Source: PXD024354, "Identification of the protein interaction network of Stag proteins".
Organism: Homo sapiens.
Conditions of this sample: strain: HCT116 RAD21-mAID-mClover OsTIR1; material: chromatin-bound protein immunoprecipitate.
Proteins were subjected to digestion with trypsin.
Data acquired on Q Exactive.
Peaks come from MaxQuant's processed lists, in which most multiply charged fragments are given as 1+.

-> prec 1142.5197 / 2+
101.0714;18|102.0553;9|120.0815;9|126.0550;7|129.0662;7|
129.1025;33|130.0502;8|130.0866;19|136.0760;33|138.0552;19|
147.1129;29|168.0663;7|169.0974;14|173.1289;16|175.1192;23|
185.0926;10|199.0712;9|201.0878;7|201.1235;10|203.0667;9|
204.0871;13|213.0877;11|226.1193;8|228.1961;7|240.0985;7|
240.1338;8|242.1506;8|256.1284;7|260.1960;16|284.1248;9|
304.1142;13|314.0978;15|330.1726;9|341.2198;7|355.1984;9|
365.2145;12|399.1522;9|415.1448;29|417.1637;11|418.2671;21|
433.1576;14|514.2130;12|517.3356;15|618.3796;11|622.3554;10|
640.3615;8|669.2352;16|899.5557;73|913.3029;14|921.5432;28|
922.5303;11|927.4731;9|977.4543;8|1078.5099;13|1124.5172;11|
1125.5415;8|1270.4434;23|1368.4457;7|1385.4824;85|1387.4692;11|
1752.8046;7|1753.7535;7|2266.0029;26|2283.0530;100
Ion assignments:
| m/z | ion |
|---|---|
| 102.06 | imm(E) |
| 129.10 | y1-H2O |
| 130.09 | y1-NH3 |
| 147.11 | y1 |
| 169.10 | internal PA |
| 173.13 | internal TV-CO |
| 185.09 | internal DP-CO |
| 201.12 | internal TV |
| 203.07 | b2 |
| 213.09 | internal DP |
| 260.20 | y2 |
| 284.12 | internal DPA |
| 304.11 | a3 |
| 314.10 | b3-H2O |
| 415.14 | b4-H2O |
| 418.27 | y4 |
| 433.16 | b4 |
| 514.21 | b5-H2O |
| 517.34 | y5 |
| 618.38 | y6 |
| 669.24 | b6 |
| 899.56 | y9 |
| 913.30 | b8 |
| 1270.44 | b11 |
| 1385.48 | b12 |
| 1752.80 | y16 |
Call: DSETVDEDEEVDPALTVGTIK with a sodium ion in place of a proton (+21.982 Da); the site is not settled, 90%
Precursor neutral mass: 2283.025 Da